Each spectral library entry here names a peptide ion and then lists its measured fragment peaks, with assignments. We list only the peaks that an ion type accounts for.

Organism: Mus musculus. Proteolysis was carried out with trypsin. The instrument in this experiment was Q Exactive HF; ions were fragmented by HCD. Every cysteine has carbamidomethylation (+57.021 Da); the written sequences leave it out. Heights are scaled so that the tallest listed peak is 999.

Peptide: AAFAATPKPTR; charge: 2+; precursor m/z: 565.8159
BEGIN PEAKS
120.081 999 <F immonium>
143.081 77 <b2>
173.090 38 <internal AT>
175.118 176 <y1>
191.117 127 <internal AF-CO>
219.111 183 <internal AF>
226.153 41 <internal PK>
290.149 461 <b3>
356.190 42 <y3-NH3>
361.186 145 <b4>
373.219 157 <y3>
494.779 78 <y9²⁺>
598.362 655 <y5>
699.411 349 <y6>
770.444 395 <y7>
841.489 278 <y8>
988.547 57 <y9>
END PEAKS
Match confidence: 99%